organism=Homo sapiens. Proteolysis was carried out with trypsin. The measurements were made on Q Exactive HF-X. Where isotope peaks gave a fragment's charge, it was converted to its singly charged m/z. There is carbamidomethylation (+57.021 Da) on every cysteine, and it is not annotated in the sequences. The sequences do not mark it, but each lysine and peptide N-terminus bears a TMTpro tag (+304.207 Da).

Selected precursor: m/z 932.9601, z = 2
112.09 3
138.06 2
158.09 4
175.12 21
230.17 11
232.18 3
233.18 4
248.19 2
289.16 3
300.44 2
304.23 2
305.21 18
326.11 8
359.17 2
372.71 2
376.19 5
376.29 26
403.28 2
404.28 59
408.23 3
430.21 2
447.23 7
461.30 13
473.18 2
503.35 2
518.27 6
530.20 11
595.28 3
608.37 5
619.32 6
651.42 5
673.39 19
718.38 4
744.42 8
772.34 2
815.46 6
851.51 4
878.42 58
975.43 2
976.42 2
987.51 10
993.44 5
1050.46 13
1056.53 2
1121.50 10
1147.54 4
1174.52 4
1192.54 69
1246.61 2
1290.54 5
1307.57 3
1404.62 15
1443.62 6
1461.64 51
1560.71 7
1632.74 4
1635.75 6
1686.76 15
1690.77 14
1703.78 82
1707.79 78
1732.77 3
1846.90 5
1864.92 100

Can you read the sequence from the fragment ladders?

The precursor ion at m/z 932.9601 carries charge 2+, so its neutral mass is 1863.906 Da.

With water plus a proton (19.018) as the starting point, the y ladder from the C-terminus reads:
y1 175.12: +156.10 = R
y 289.16: +114.04 = a mass that would fit N, or G + G
y 376.19: +87.03 = S
y 447.23: +71.04 = A
y 518.27: +71.04 = A
y 619.32: +101.05 = T
y 718.38: +99.06 = V
y 878.42: +160.04 = C(+57.02)
y 993.44: +115.02 = D
y 1050.46: +57.02 = G
y 1121.50: +71.04 = A
y 1192.54: +71.04 = A
y 1307.57: +115.03 = D
y 1404.62: +97.05 = P
y 1461.64: +57.02 = G
Step from the final y ion to the whole peptide (MH+): 403.27 = V with the terminal +304.21

b ladder, starting at 1.007 for a proton, read from the N-terminus:
b1 404.28: +403.27 = V with the terminal +304.21
b2 461.30: +57.02 = G
b4 673.39: +212.09 = possibly D + P
b5 744.42: +71.03 = A
b6 815.46: +71.04 = A
b8 987.51: +172.05 = possibly D + G
b9 1147.54: +160.03 = C(+57.02)
b10 1246.61: +99.07 = V

Together the steps give VGPDAAGDCVTAAS<gap 114.04>R, with each open stretch written as its mass.

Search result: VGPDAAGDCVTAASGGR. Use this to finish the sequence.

114.04 Da is GG, whose residues add up to 114.043.
Whole peptide: calculated 1863.907 Da, measured 1863.906.

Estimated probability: 0.99
Ions assigned:
112.09	imm(R-NH3)
158.09	y_1-NH3
175.12	y_1
289.16	y_3
305.21	tag ion
359.17	y_4-NH3
376.19	y_4
376.29	a_1
404.28	b_1
430.21	y_5-NH3
447.23	y_5
461.30	b_2
518.27	y_6
619.32	y_7
673.39	b_4
718.38	y_8
744.42	b_5
815.46	b_6
878.42	y_9
975.43	y_10-H2O
976.42	y_10-NH3
987.51	b_8
993.44	y_10
1050.46	y_11
1121.50	y_12
1147.54	b_9
1174.52	y_13-H2O
1192.54	y_13
1246.61	b_10
1290.54	y_14-NH3
1307.57	y_14
1404.62	y_15
1443.62	y_16-H2O
1461.64	y_16
1864.92	p